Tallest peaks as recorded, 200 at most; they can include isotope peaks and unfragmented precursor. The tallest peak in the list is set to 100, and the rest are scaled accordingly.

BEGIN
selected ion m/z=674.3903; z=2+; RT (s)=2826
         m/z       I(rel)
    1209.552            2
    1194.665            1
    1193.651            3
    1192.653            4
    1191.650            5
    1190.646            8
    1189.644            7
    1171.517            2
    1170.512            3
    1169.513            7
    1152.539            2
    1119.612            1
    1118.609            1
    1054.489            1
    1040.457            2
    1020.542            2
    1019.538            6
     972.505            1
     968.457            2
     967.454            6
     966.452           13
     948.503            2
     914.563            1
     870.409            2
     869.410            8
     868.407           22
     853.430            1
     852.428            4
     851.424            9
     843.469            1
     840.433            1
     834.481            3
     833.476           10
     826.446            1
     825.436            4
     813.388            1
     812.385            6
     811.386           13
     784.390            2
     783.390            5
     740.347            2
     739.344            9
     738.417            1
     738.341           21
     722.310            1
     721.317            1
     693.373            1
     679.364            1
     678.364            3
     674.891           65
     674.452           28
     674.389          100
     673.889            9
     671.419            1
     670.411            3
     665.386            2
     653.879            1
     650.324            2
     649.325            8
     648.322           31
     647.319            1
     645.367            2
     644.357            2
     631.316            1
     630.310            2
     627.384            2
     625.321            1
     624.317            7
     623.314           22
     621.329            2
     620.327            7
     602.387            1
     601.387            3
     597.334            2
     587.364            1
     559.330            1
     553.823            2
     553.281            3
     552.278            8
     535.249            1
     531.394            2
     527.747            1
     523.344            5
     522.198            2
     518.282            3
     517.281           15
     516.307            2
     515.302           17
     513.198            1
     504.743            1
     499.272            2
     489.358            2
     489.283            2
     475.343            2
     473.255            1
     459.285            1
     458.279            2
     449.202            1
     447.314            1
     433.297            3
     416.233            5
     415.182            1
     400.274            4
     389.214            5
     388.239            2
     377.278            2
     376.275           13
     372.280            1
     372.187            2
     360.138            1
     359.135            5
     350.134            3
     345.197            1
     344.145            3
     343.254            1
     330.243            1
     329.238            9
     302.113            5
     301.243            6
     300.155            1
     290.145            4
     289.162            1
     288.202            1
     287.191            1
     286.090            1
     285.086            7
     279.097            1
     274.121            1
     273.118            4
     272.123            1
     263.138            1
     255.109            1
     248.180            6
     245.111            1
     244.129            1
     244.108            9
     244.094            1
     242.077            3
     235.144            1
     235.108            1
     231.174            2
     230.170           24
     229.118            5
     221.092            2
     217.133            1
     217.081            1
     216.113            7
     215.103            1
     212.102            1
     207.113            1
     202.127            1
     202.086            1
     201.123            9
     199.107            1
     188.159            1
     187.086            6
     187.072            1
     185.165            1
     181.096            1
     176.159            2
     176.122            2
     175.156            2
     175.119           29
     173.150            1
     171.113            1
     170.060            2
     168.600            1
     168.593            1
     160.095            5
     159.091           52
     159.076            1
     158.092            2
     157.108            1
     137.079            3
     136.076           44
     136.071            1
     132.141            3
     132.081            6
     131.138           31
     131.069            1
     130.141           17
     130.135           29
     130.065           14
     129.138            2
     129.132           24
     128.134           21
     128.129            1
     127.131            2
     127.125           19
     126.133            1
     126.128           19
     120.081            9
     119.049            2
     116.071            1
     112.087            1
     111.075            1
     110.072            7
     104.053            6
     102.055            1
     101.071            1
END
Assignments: 376.275 is y1 +K(tmt), 523.344 is y2 +F, 670.411 is y3 +F, 833.476 is y4 +Y, 948.503 is y5 +D, 1019.538 is y6 +A, 329.238 is b1 +(tmt)-V, 400.274 is b2 +A, 515.302 is b3 +D, 678.364 is b4 +Y, 825.436 is b5 +F, 972.505 is b6 +F, 301.243 is a1, 372.280 is a2, 665.386 is precursor-H2O++, 674.389 is precursor++, 350.134 is internal ADY, 120.081 is immonium F, 136.076 is immonium Y, 230.170 is cleaved tag, 126.128 is tag reporter, 126.133 is tag reporter, 127.125 is tag reporter, 127.131 is tag reporter, 128.129 is tag reporter, 128.134 is tag reporter, 129.132 is tag reporter, 129.138 is tag reporter, 130.135 is tag reporter, 130.141 is tag reporter, 131.138 is tag reporter, 132.141 is tag reporter isotope, 137.079 is immonium Y isotope, 231.174 is cleaved tag isotope, 330.243 is b1 isotope, 377.278 is y1 isotope, 516.307 is b3 isotope, 671.419 is y3 isotope, 674.891 is precursor++ isotope, 679.364 is b4 isotope, 826.446 is b5 isotope, 834.481 is y4 isotope, 1020.542 is y6 isotope
Call: (tmt)-VADYFFK(tmt) (confident, 99%)
Elemental formula: C61[13C]8H100N10[15N]2O15 | Bond coverage: 6 of 6 | From protein: Response regulator (DQK91_04805, A0A6P1ZK73) | Residues: 100-106 | Organism: Oceanidesulfovibrio marinus
Probable co-eluting peptide: (tmt)-GETMYGWDIDAYVDR, charge 3, m/z 673.98; its peaks: 175.119 is y1, 290.145 is y2, 389.214 is y3, 416.233 is b2, 517.281 is b3, 552.278 is y4, 623.314 is y5, 648.322 is b4, 738.341 is y6, 811.386 is b5, 851.424 is y7, 868.407 is b6, 966.452 is y8, 1054.489 is b7, 1169.513 is b8, 1209.552 is y10

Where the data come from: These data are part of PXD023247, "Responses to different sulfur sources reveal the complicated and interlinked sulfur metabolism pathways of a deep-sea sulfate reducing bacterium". The sample was taken from Oceanidesulfovibrio marinus. Sample conditions: run type: fraction series; strain: CS1; material: cells. Proteolytic enzyme: trypsin. Run on Q Exactive Plus, fragmented with HCD.